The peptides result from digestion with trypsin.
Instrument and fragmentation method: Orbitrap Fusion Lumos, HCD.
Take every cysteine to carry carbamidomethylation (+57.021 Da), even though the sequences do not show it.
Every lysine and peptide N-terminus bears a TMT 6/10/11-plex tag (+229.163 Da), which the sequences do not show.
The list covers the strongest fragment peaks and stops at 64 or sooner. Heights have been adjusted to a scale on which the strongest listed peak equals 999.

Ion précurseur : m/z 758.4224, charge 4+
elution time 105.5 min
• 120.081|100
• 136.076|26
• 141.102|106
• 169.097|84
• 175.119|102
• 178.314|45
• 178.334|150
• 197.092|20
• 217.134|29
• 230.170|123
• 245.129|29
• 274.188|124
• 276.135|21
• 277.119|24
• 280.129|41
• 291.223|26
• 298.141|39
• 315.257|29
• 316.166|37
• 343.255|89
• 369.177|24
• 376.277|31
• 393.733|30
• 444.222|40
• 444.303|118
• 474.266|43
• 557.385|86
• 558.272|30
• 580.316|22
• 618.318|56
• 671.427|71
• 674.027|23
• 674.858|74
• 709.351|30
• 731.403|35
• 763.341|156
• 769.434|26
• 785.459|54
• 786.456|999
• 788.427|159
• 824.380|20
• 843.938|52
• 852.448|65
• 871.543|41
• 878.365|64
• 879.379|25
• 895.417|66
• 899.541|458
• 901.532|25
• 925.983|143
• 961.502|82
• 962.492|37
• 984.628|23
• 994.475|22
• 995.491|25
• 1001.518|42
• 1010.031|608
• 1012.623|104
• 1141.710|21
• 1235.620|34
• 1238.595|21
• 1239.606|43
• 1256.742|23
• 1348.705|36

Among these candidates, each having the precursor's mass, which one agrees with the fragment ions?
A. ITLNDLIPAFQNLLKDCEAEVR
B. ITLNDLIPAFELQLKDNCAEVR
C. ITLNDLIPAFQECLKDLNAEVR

Candidate A: ITLNDLIPAFQNLLKDCEAEVR.

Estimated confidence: 99%
Interpreted peaks: 120.08: imm F | 141.10: int. PA-CO | 169.10: int. PA | 175.12: y1 | 230.17: tag ion | 274.19: y2 | 276.14: int. FQ | 315.26: a1 | 316.17: int. PAF | 343.26: b1 | 444.22: int. PAFQ | 444.30: b2 | 474.27: y4 | 557.39: b3 | 618.32: y8++ | 671.43: b4 | 674.86: y9++ | 731.40: y10++ | 763.34: y6 | 769.43: b5-NH3 | 786.46: b5 | 788.43: y11++ | 843.94: y12-NH3++ | 852.45: y12++ | 871.54: a6 | 878.37: y7 | 899.54: b6 | 925.98: y13++ | 961.50: y14++ | 984.63: a7 | 1001.52: y15-NH3++ | 1010.03: y15++ | 1012.62: b7 | 1235.62: y8 | 1348.71: y9